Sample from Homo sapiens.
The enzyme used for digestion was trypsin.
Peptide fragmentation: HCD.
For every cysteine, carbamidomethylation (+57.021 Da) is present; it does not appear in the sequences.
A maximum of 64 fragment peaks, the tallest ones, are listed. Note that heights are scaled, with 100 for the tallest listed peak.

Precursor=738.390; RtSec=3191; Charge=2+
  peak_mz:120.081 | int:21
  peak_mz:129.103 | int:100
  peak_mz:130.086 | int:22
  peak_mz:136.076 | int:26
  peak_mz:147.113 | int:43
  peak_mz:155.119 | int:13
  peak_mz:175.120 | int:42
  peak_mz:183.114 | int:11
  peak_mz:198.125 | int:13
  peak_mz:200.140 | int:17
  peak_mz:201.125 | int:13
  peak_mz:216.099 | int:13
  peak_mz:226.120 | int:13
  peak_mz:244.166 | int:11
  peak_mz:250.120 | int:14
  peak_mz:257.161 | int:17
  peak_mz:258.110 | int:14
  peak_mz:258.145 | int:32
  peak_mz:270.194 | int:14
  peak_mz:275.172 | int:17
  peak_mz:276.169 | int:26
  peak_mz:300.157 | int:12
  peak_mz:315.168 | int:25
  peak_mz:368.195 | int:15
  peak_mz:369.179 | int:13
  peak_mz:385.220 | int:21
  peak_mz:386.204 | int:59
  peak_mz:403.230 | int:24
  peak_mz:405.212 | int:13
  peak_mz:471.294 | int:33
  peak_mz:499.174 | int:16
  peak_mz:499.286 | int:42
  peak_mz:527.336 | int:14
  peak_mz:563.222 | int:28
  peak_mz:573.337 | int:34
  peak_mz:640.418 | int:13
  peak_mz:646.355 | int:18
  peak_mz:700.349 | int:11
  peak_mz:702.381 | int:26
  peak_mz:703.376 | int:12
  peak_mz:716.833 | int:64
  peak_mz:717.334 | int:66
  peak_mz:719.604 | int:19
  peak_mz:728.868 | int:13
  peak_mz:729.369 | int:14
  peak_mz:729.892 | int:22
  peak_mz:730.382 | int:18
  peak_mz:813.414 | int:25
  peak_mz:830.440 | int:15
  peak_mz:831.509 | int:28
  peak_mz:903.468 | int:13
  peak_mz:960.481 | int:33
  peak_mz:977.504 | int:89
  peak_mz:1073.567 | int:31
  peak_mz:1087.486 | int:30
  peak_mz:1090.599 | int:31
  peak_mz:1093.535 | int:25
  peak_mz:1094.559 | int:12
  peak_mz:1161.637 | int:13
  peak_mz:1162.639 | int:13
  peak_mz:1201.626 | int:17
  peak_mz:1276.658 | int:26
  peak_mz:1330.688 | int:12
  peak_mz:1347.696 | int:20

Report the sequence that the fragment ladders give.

In neutral form, the 2+ precursor at m/z 738.390 has a mass of 1474.765 Da.

y ions read from the C-terminal end; the starting point is water plus a proton (19.018):
y1 147.113: +128.095 = K
y2 275.172: +128.059 = Q
y3 403.230: +128.058 = Q
y5 573.337: +170.107 = a gap consistent with A + V, or G + L/I
y6 702.381: +129.044 = E
y7 830.440: +128.059 = Q
y8 977.504: +147.064 = F
y9 1090.599: +113.095 = L/I
y10 1161.637: +71.038 = A
y11 1276.658: +115.021 = D
y12 1347.696: +71.038 = A
Gap between the last y ion and the whole peptide (MH+): 128.08 = K

b ladder as read from the N-terminus, with a proton (1.007) as the base:
b2 200.140: +199.133 = a gap consistent with A + K
b3 315.168: +115.028 = D
b4 386.204: +71.036 = A
b5 499.286: +113.082 = L/I
b6 646.355: +147.069 = F
b8 903.468: +257.113 = a gap consistent with A + W, or E + Q
b9 960.481: +57.013 = G
b10 1073.567: +113.086 = L/I
b11 1201.626: +128.059 = Q
MH+ - H2O - last b ion: 256.14 = a gap consistent with K + Q, or Q + Q

Peptide: KADAIFQEGIQQK | calculated mass: 1474.778 Da. Note that the steps do not separate L from I.

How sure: 90%
Explained peaks:
120.081 → immonium F
129.103 → y1-H2O
130.086 → y1-NH3
147.113 → y1
183.114 → b2-NH3
200.140 → b2
257.161 → y2-H2O
258.110 → internal-QE
258.145 → y2-NH3
275.172 → y2
300.157 → internal-DAI
315.168 → b3
368.195 → b4-H2O
369.179 → b4-NH3
385.220 → y3-H2O
386.204 → b4
403.230 → y3
471.294 → a5
499.286 → b5
573.337 → y5
646.355 → b6
702.381 → y6
729.892 → prec-NH3²⁺
813.414 → y7-NH3
830.440 → y7
903.468 → b8
960.481 → b9
977.504 → y8
1073.567 → b10
1090.599 → y9
1161.637 → y10
1162.639 → y10 isotope
1201.626 → b11
1276.658 → y11
1347.696 → y12